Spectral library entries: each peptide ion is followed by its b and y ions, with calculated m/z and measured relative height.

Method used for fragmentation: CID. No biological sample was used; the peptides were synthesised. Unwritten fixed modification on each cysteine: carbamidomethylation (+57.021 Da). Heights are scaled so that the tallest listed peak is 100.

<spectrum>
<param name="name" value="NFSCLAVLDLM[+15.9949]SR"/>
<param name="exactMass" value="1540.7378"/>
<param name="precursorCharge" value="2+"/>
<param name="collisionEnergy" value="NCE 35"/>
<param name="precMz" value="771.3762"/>
<mz>262.119 262.151 349.151 409.186 425.229 509.181 517.289 522.270 597.305 622.265 637.297 640.820 693.302 714.355 750.381 792.371 849.450 905.455 920.487 1020.482 1033.571 1133.566 1193.602 1280.601 1280.634 1367.633</mz>
<intensity>7 7 2 35 2 7 4 19 5 14 69 10 23 8 100 22 56 36 35 16 13 7 7 26 26 5</intensity>
<label>"b2" "y2" "b3" "y3" "y7++" "b4" "y9++" "y4" "y10++" "b5" "y5" "y11++" "b6" "y12++" "y6" "b7" "y7" "b8" "y8" "b9" "y9" "b10" "y10" "b11" "y11" "b12"</label>
</spectrum>

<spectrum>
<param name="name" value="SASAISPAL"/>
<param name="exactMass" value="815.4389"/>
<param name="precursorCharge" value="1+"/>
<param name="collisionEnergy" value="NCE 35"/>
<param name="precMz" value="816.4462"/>
<mz>246.108 300.192 317.146 387.224 430.230 500.308 517.262 571.345 614.314 658.377 685.352</mz>
<intensity>1 28 3 81 13 10 100 6 6 22 55</intensity>
<label>"b3" "y3" "b4" "y4" "b5" "y5" "b6" "y6" "b7" "y7" "b8"</label>
</spectrum>

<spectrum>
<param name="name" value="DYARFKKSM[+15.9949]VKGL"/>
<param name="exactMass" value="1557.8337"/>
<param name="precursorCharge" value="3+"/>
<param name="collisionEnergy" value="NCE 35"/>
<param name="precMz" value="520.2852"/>
<mz>159.113 189.123 279.098 282.165 317.218 325.681 327.156 350.135 389.728 391.203 416.287 455.251 498.767 527.310 563.322 572.284 605.360 621.819 640.879 650.354 653.304 685.866 714.377 722.411 778.449 781.399 906.544 909.494 996.526 1143.562 1242.630</mz>
<intensity>1 9 6 2 6 2 1 3 16 5 7 100 90 3 10 5 10 10 49 28 31 53 45 7 8 30 1 6 1 1 1</intensity>
<label>"y3++" "y2" "b2" "y5++" "y3" "y6++" "b5++" "b3" "y7++" "b6++" "y4" "b7++" "b8++" "y9++" "y5" "b9++" "y10++" "b10++" "y11++" "y6" "b5" "b11++" "b12++" "y12++" "y7" "b6" "y8" "b7" "b8" "b9" "b10"</label>
</spectrum>

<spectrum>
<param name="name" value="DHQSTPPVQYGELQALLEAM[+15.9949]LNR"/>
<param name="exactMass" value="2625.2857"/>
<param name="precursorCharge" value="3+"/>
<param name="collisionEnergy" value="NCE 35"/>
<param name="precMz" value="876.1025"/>
<mz>253.093 275.144 285.119 289.162 333.646 375.184 381.152 402.246 468.184 488.268 549.281 569.231 577.267 587.816 620.318 644.358 666.284 670.299 726.841 737.390 749.361 763.337 790.871 818.922 826.389 862.405 862.445 882.931 882.951 932.485 939.473 975.529 981.012 990.464 1003.995 1029.538 1039.513 1046.566 1080.062 1113.031 1123.578 1153.527 1169.573 1174.625 1187.607 1226.594 1256.137 1287.709 1339.591 1416.752 1452.675 1473.773 1580.734 1636.836 1651.771 1764.855 1764.895 1877.939</mz>
<intensity>1 1 1 11 1 3 7 10 6 4 33 14 6 5 44 6 4 10 15 7 82 18 21 23 57 44 44 13 13 5 100 30 2 12 90 30 76 19 5 52 7 6 79 14 9 46 1 3 4 1 3 2 1 2 2 1 1 1</intensity>
<label>"b2" "y4++" "b5++" "y2" "b6++" "y6++" "b3" "y3" "b4" "y8++" "y4" "b5" "b10++" "y10++" "y5" "y11++" "b6" "b12++" "b13++" "y13++" "y6" "b7" "b14++" "y14++" "b15++" "b8" "y7" "b16++" "y15++" "y16++" "b17++" "y8" "y17++" "b9" "b18++" "y18++" "b19++" "y9" "y19++" "b20++" "y20++" "b10" "b21++" "y10" "y21++" "b22++" "y22++" "y11" "b12" "y12" "b13" "y13" "b14" "y14" "b15" "b16" "y15" "b17"</label>
</spectrum>